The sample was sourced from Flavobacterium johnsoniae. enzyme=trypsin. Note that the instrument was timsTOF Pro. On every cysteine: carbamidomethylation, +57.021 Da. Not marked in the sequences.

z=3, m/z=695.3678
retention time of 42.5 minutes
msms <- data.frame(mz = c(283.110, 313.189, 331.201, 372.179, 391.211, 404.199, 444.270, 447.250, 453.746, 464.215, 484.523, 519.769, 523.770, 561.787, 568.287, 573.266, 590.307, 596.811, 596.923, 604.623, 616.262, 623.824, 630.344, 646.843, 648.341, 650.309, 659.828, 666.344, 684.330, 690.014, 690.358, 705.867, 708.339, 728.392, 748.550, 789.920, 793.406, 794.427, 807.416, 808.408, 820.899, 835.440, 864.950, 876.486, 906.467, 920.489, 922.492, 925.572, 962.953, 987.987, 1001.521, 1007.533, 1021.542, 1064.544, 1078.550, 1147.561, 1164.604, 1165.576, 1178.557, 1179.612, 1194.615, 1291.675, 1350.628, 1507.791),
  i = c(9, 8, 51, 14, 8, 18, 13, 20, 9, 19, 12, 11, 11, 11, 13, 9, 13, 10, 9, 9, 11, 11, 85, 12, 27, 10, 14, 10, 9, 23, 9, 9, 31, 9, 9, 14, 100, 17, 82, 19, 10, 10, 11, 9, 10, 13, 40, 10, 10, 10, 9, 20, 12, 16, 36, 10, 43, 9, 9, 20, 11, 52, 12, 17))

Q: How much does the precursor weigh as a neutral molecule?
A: Neutral mass: 2083.082 Da; formula: (m/z − 1.00728) × 3.

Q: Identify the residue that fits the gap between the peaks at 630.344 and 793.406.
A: Observed 163.062, residue mass 163.063, matched to tyrosine (Y).

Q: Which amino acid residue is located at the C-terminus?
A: Lysine, symbol K.

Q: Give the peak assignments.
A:
| m/z | ion |
|---|---|
| 331.201 | y3 |
| 630.344 | y6 |
| 793.406 | y7 |
| 453.746 | y8++ |
| 1164.604 | y11 |
| 1507.791 | y14 |
| 464.215 | b4 |
| 708.339 | b6 |
| 807.416 | b7 |
| 920.489 | b8 |
| 1007.533 | b9 |
| 1064.544 | b10 |
| 1291.675 | b12 |
| 820.899 | b15++ |
| 313.189 | y3-H2O |
| 1147.561 | y11-NH3 |
| 523.770 | b10-H2O++ |

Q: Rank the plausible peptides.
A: YKGDIMVLSGNLYGEIPSK (prob. 99%)